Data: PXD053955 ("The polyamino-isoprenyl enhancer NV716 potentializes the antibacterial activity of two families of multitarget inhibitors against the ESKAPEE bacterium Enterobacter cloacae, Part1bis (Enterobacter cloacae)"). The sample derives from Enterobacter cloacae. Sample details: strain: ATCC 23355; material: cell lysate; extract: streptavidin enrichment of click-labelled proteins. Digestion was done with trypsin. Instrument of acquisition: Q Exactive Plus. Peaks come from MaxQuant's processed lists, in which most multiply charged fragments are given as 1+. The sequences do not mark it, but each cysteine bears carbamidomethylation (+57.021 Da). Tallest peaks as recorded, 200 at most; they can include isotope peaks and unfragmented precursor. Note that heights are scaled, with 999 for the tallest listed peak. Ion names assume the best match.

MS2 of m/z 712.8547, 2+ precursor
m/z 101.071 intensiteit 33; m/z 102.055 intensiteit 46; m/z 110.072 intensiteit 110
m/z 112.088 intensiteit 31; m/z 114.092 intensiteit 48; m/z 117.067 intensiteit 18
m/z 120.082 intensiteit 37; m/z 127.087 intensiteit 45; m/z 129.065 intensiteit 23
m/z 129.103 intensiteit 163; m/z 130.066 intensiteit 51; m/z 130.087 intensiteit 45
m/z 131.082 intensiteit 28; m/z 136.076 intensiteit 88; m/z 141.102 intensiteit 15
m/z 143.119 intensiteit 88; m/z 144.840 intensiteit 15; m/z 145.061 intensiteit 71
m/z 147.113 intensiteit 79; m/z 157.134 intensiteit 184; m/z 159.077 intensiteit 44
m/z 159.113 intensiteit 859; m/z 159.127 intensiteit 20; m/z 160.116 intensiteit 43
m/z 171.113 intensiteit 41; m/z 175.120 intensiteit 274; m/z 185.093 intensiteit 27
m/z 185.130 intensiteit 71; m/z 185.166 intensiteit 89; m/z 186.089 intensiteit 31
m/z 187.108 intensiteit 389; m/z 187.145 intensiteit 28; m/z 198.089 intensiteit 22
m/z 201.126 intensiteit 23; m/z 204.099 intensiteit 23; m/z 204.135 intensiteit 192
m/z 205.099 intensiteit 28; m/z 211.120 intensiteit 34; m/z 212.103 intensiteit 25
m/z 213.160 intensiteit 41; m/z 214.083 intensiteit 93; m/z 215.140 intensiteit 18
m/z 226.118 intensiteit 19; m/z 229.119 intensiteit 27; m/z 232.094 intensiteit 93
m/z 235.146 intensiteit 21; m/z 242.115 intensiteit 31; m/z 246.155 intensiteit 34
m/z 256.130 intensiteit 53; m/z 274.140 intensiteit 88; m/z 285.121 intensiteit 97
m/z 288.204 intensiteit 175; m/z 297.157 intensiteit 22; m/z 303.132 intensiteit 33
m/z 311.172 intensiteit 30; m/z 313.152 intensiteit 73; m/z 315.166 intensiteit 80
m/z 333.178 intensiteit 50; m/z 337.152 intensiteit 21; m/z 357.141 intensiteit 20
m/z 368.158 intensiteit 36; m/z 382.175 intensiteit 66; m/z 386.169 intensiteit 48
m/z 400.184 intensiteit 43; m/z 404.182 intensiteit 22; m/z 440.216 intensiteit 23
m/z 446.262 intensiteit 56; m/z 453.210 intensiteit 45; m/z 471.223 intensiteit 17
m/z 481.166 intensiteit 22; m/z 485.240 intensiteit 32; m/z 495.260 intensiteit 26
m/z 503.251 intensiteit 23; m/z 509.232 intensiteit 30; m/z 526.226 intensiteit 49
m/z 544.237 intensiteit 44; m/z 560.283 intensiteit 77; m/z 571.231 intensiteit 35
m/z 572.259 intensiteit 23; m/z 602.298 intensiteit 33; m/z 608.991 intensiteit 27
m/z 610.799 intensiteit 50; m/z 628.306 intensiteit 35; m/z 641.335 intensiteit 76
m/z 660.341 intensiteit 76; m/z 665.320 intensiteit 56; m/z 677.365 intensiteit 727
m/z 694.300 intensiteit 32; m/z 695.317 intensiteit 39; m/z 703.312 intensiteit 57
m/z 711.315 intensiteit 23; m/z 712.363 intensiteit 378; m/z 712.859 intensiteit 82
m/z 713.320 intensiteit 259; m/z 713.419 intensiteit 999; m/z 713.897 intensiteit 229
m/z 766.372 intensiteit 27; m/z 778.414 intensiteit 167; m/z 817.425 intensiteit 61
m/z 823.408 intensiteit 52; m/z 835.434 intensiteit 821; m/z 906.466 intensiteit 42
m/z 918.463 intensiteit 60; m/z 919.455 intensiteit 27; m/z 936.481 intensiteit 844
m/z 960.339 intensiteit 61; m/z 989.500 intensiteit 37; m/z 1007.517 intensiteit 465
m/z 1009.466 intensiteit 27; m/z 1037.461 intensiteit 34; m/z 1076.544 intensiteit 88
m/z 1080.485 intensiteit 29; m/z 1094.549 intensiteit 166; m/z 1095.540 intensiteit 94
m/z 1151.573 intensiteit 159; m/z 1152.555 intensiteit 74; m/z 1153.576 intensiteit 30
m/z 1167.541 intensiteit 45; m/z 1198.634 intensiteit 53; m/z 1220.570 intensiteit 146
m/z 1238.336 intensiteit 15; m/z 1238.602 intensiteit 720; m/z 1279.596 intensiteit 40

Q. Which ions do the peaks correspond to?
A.
175.120 y1
288.204 y2
677.365 y5
778.414 y6
835.434 y7
936.481 y8
1007.517 y9
1094.549 y10
1151.573 y11
1238.602 y12
187.108 b2
274.140 b3
660.341 y5-NH3
817.425 y7-H2O
918.463 y8-H2O
919.455 y8-NH3
989.500 y9-H2O
495.260 y9-H2O^2
1076.544 y10-H2O
610.799 y12-H2O^2
256.130 b3-H2O
313.152 b4-H2O
400.184 b5-H2O
471.223 b6-H2O
159.113 a2
712.859 precursor^2
117.067 internal SG-CO
131.082 internal SA-CO
145.061 internal SG
159.077 internal SA
214.083 internal SGS-H2O
232.094 internal SGS
303.132 internal SGSA
503.251 internal PYEL
102.055 E immonium
112.088 R-NH3 immonium
136.076 Y immonium
160.116 a2 13C

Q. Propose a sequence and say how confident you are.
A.
#1 SVSGSATGTPYELR | 99%

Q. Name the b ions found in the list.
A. b2 and b3.

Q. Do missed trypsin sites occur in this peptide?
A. Missed cleavages: none.

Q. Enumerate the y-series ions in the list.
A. y1, y2, y5, y6, y7, y8, y9, y10, y11 and y12.